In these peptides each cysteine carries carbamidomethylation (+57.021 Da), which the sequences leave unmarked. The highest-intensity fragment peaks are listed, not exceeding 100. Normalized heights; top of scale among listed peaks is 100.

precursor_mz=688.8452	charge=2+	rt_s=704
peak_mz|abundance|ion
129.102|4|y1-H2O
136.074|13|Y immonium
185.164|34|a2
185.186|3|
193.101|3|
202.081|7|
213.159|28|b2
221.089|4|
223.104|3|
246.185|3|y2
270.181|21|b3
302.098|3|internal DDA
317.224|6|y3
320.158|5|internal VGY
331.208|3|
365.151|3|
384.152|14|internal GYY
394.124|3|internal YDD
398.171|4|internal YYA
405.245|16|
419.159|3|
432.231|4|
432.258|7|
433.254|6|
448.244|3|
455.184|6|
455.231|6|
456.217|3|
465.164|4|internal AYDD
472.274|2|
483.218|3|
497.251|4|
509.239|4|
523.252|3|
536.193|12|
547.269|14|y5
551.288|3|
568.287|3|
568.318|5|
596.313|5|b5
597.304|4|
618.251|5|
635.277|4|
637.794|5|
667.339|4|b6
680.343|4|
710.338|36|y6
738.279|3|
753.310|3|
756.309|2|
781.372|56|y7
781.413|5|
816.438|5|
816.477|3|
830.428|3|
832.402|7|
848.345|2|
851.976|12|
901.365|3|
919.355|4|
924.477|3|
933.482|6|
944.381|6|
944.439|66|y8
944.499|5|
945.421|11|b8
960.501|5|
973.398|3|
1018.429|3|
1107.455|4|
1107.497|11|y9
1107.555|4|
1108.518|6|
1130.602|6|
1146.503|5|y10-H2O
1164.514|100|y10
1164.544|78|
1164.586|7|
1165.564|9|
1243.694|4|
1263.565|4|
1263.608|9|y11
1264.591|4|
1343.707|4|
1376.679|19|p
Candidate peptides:
- LVGYYAYDDAVK (confidence 99%)
Modified residues: none | Elemental formula: C65H93N13O20 | Calculated monoisotopic mass: 1375.6660 Da | Precursor error: +7.2 ppm | Explained intensity: 58% | Bonds covered: 10 of 11 | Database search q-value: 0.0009 | Precursor neutral mass: 1375.676 Da

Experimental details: Sample: Pseudomonas syringae. Enzyme used for proteolysis: trypsin. Instrument used: TripleTOF 5600.